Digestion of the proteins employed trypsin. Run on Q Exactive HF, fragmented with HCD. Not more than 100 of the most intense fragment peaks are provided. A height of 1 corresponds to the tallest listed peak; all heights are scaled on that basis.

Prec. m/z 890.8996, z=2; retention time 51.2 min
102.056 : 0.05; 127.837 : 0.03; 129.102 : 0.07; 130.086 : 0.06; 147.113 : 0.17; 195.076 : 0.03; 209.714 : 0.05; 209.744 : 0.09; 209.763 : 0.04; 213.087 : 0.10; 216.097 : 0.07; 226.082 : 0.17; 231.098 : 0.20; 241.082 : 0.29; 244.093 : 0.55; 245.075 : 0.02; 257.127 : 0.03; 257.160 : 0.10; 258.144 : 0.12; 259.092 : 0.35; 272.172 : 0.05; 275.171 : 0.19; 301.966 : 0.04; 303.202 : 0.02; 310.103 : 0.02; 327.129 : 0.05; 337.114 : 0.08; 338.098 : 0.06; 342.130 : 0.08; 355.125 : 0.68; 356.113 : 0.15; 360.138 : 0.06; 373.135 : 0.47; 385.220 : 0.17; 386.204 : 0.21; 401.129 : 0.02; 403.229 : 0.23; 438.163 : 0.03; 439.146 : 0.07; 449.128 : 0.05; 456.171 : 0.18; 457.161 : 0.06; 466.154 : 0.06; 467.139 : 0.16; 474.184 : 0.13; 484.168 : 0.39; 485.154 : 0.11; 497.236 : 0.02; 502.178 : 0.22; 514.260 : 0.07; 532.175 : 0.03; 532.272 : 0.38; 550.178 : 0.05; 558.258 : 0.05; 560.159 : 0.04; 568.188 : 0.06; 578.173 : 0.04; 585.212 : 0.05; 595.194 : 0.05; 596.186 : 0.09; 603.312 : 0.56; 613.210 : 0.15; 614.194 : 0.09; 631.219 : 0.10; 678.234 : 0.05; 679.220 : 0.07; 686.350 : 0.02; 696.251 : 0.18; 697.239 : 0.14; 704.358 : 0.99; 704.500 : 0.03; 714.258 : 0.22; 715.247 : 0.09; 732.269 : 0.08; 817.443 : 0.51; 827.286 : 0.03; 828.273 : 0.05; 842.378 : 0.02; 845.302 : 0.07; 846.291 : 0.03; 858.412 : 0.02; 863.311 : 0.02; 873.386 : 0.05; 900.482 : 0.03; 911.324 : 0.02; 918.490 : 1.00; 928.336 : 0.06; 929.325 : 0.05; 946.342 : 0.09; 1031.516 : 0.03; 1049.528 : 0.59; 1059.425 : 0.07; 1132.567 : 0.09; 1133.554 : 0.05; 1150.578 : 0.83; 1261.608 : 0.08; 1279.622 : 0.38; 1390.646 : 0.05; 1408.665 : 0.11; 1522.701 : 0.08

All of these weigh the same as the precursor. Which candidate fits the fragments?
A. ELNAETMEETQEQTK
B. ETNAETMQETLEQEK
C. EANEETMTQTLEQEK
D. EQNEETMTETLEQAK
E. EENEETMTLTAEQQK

Answer: E
b and y ions that find a matching peak: 1 for A, 2 for B, 1 for C, 1 for D and 19 for E.

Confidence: almost certain
Peak annotations:
  102.056 a1
  129.102 y1-H2O
  130.086 y1-NH3
  147.113 y1
  216.097 internal-EN-CO
  226.082 internal-EN-H2O
  231.098 a2
  241.082 b2-H2O
  244.093 internal-EN
  257.127 internal-QQ
  257.160 y2-H2O
  258.144 y2-NH3
  259.092 b2
  275.171 y2
  342.130 internal-EET-H2O
  355.125 b3-H2O
  356.113 b3-NH3
  360.138 internal-EET
  373.135 b3
  385.220 y3-H2O
  386.204 y3-NH3
  403.229 y3
  474.184 a4
  484.168 b4-H2O
  485.154 b4-NH3
  502.178 b4
  514.260 y4-H2O
  532.272 y4
  603.312 y5
  613.210 b5-H2O
  614.194 b5-NH3
  631.219 b5
  686.350 y6-H2O
  704.358 y6
  714.258 b6-H2O
  715.247 b6-NH3
  732.269 b6
  817.443 y7
  845.302 b7-H2O
  863.311 b7
  900.482 y8-H2O
  918.490 y8
  946.342 b8-H2O
  1031.516 y9-H2O
  1049.528 y9
  1059.425 b9-H2O
  1132.567 y10-H2O
  1133.554 y10-NH3
  1150.578 y10
  1261.608 y11-H2O
  1279.622 y11
  1390.646 y12-H2O
  1408.665 y12
  1522.701 y13